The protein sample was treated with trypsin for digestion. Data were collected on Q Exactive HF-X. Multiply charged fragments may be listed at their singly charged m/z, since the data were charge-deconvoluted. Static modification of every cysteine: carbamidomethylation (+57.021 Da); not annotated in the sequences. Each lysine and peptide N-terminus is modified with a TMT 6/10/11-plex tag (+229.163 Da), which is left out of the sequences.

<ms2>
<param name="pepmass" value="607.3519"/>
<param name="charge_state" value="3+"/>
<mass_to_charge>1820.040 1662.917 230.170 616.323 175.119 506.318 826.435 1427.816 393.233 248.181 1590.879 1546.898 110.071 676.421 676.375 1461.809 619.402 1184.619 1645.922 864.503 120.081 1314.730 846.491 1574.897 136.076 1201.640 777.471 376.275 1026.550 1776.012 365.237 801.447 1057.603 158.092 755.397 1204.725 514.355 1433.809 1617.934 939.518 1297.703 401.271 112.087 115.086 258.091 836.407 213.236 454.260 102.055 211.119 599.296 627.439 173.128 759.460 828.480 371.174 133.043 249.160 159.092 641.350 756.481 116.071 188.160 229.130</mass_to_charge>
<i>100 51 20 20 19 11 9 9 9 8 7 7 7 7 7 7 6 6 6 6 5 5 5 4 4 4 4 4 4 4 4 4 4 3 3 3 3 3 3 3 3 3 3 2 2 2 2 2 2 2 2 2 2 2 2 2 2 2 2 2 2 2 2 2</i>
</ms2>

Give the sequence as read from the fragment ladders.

The precursor at m/z 607.3519 with charge 3+ has a neutral mass of 1819.034 Da.

y fragments, read from the C-terminus, starting with one water and one proton (19.018):
y1 175.119: +156.101 = R
y(n) 616.323: +441.204 = a gap, left open
y(n) 1201.640: +585.317 = a gap, left open
y(n) 1314.730: +113.090 = L/I
y(n) 1427.816: +113.086 = L/I
From the last y ion to the intact peptide (MH+): 392.23 = Y with the terminal +229.16

b ladder from the N-terminus, baseline proton = 1.007:
b1 393.233: +392.226 = Y with the terminal +229.16
b2 506.318: +113.085 = L/I
b3 619.402: +113.084 = L/I
b4 676.421: +57.019 = G
b5 777.471: +101.050 = T
b6 864.503: +87.032 = S
b(n) 1204.725: +340.222 = a gap, left open
b(n) 1461.809: +257.084 = a gap consistent with C(+57.02) + P, or E + Q
b(n) 1574.897: +113.088 = L/I
b(n) 1645.922: +71.025 = A
From: last b ion; to: whole peptide (MH+ - H2O); difference: 156.11 = R

From these steps alone: YLLGTS(340.222 Da)(257.084 Da)LAR. Leu and Ile weigh the same, so both are written L.

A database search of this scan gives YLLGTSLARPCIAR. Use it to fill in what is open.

- LAR: calculated 340.222, observed 340.222
- PC[Carbamidomethyl]: calculated 257.083, observed 257.084
Whole peptide: calculated 1819.034 Da, measured 1819.034.

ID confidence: 99%
Ions assigned:
- 175.119: y1
- 616.323: y5
- 1201.640: y11
- 1314.730: y12
- 1427.816: y13
- 393.233: b1
- 506.318: b2
- 619.402: b3
- 676.421: b4
- 777.471: b5
- 864.503: b6
- 1204.725: b9
- 1461.809: b11
- 1574.897: b12
- 1645.922: b13
- 158.092: y1-NH3
- 229.130: y2-NH3
- 599.296: y5-NH3
- 755.397: y6-NH3
- 826.435: y7-NH3
- 939.518: y8-NH3
- 1026.550: y9-NH3
- 1184.619: y11-NH3
- 1297.703: y12-NH3
- 759.460: b5-H2O
- 846.491: b6-H2O
- 365.237: a1
- 1433.809: a11
- 1546.898: a12
- 1617.934: a13
- 1820.040: prec
- 371.174: internal PCI
- 112.087: Imm-R-NH3
- 133.043: Imm-C(cam)
- 136.076: Imm-Y
- 230.170: cleaved tag